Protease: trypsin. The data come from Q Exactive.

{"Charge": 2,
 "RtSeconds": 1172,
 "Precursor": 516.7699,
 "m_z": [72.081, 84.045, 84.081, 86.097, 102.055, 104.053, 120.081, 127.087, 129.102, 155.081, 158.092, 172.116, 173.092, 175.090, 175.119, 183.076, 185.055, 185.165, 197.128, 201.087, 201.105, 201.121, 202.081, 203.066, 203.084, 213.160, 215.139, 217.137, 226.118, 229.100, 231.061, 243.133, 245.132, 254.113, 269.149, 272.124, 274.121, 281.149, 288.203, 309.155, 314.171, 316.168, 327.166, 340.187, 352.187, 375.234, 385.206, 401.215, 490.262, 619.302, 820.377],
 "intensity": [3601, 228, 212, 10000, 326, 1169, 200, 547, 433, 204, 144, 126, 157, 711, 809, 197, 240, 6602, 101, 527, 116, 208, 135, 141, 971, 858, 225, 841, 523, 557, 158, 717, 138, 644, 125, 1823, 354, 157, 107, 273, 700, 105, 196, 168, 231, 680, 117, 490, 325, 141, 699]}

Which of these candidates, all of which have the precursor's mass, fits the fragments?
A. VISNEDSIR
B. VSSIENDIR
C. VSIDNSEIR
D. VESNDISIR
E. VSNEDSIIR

A, i.e. VISNEDSIR. b and y ion matches: 7 for A, 2 for B, 2 for C, 3 for D and 2 for E.

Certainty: 99%
Fragment ions: y1 at 175.119; y2 at 288.203; y3 at 375.234; y4 at 490.262; y5 at 619.302; y7 at 820.377; b2 at 213.160; y1-NH3 at 158.092; a2 at 185.165; int DS-H2O at 185.055; int IS at 201.121; int SN at 202.081; int DS at 203.066; imm V at 72.081; imm E-H2O at 84.045; imm L/I at 86.097; imm E at 102.055